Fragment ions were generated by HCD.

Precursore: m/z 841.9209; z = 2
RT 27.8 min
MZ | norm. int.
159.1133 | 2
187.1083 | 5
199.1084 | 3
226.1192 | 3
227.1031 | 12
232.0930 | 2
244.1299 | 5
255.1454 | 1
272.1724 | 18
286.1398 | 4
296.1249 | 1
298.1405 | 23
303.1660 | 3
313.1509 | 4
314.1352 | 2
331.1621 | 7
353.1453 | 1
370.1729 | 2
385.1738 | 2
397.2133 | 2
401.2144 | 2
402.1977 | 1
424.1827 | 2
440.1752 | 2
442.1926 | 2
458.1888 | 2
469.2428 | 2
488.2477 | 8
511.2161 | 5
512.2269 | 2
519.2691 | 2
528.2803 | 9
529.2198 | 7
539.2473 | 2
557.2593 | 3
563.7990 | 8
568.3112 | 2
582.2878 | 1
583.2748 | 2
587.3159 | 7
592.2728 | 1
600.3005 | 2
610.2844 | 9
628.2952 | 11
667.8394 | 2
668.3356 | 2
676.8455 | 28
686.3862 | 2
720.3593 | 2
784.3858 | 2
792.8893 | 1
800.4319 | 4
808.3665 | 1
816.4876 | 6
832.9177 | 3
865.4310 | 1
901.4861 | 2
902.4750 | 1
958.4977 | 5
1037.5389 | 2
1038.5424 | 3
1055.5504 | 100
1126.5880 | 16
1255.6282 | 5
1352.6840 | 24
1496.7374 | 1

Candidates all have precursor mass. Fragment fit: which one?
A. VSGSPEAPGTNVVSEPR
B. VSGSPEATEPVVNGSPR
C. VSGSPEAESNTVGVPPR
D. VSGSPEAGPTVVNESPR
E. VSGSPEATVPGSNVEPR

The answer is VSGSPEAPGTNVVSEPR, option A. For the b and y ions, the match counts are 21 for A, 15 for B, 15 for C, 18 for D and 16 for E.

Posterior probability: 0.99
Peaks accounted for:
1055.5504: y_10+
676.8455: y_13++
1352.6840: y_13+
298.1405: internal PEA
272.1724: y_2+
1126.5880: y_11+
227.1031: internal PE
628.2952: b_7+
610.2844: b_7-H2O+
528.2803: y_10++
488.2477: y_4+
563.7990: y_11++
587.3159: y_5+
331.1621: b_4+
187.1083: b_2+
958.4977: y_9+
1255.6282: y_12+
244.1299: b_3+
313.1509: b_4-H2O+
800.4319: y_7+
303.1660: a_4+
832.9177: precursor-H2O++
199.1084: internal PE-CO
226.1192: b_3-H2O+
557.2593: b_6+
539.2473: b_6-H2O+
668.3356: y_13-NH3++
686.3862: y_6+
600.3005: a_7+
667.8394: y_13-H2O++
385.1738: internal SPEA
232.0930: internal SGS
469.2428: internal PGTNV
401.2144: y_3+
159.1133: a_2+
314.1352: internal SPE
568.3112: internal PGTNVV
1037.5389: y_10-H2O+
370.1729: internal PGTN
519.2691: y_10-H2O++
720.3593: y_14++
255.1454: y_2-NH3+
296.1249: internal SPE-H2O
1496.7374: y_15+